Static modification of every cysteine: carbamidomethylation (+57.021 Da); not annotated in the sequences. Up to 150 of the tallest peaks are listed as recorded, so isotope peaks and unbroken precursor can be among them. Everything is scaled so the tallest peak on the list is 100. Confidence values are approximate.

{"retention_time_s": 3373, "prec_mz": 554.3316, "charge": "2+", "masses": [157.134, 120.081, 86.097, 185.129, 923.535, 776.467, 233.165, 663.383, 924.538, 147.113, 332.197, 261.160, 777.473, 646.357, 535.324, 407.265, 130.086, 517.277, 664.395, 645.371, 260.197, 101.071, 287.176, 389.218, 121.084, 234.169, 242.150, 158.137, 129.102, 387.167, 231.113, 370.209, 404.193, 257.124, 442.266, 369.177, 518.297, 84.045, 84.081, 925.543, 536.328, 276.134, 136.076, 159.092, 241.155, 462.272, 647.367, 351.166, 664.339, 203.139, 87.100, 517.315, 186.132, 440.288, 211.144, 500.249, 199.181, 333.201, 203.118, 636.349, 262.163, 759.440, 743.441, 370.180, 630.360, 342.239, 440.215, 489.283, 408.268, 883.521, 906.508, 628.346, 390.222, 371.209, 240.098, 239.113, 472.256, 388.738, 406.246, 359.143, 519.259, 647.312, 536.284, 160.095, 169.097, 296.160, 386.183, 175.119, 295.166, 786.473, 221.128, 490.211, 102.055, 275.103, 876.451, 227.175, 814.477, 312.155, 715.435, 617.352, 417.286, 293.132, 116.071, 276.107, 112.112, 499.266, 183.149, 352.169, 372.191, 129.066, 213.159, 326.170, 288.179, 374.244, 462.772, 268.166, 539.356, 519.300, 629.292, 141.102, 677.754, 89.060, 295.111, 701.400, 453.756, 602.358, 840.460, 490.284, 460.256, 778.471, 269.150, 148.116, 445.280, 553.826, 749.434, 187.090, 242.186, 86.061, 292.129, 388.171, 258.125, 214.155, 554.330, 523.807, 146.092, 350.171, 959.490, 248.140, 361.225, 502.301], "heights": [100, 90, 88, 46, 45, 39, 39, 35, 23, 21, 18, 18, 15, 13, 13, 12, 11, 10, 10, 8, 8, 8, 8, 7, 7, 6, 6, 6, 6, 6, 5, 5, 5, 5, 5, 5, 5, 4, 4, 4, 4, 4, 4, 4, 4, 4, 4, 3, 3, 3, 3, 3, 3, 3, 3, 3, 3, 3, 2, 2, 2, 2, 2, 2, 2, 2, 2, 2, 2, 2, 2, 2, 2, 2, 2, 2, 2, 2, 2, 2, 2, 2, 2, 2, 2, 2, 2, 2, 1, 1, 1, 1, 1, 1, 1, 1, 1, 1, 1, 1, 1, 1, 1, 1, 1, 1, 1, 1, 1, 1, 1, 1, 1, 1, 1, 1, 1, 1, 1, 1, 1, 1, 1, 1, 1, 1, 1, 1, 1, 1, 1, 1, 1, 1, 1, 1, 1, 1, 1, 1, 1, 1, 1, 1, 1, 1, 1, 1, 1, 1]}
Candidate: ALFLQQFIK
Confidence: very high, 99%
Modifications: none
Calculated monoisotopic mass: 1106.6488 Da
Matched intensity: 82%
Backbone bonds with an ion: 7 of 8
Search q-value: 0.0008
Protein match: Probable cytosol aminopeptidase (pepA, P73971)
Position in protein: 441-449
Protein's organism: Synechocystis sp.
Cleavage: one end was not made by the enzyme
Annotated peaks: 157.134 a2, 120.081 Imm-F, 86.097 Imm-L/I, 185.129 b2, 923.535 y7, 776.467 y6, 233.165 internal LF-28, 663.383 y5, 924.538 y7 M+1, 147.113 y1, 332.197 b3, 261.160 internal LF, 777.473 y6 M+1, 646.357 y5-17, 535.324 y4, 407.265 y3, 130.086 y1-17, 517.277 internal FLQQ, 260.197 y2, 101.071 Imm-Q, 389.218 internal FLQ, 121.084 Imm-F M+1, 234.169 internal LF-28 M+1, 242.150 internal LQ, 158.137 a2 M+1, 129.102 y1-18, 370.209 internal LQQ, 404.193 internal QQF, 257.124 internal QQ, 518.297 y4-17, 84.045 Imm-Q-17, 84.081 Imm-K-17, 925.543 y7 M+2, 536.328 y4 M+1, 276.134 internal QF, 462.272 y7^2+, 87.100 Imm-L/I M+1, 517.315 y4-18, 186.132 b2 M+1, 333.201 b3 M+1, 262.163 internal LF M+1, 759.440 y6-17, 408.268 y3 M+1, 906.508 y7-17, 390.222 internal FLQ M+1, 371.209 internal LQQ M+1, 388.738 y6^2+, 417.286 a4, 374.244 internal LFL, 462.772 y7^2+ M+1, 268.166 y4^2+, 519.300 y4-17 M+1, 701.400 b6, 453.756 y7-17^2+, 778.471 y6 M+2, 148.116 y1 M+1, 445.280 b4, 242.186 y2-18, 258.125 internal QQ M+1, 214.155 internal LQ-28, 554.330 prec^2+, 248.140 internal QF-28, 502.301 internal LFLQ

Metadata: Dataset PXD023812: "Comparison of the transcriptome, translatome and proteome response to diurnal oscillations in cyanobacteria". Derived from Synechocystis sp. PCC 6803 substr. GT-I. Sample conditions: strain: PCC 6803 substrain GT-I; material: cells; medium: BG-11; setting: turbidostat photobioreactor, artificial day-night light regime, 7% CO2. Proteolytic enzyme: trypsin. Tandem mass spectra were obtained on Q Exactive HF by means of HCD fragmentation.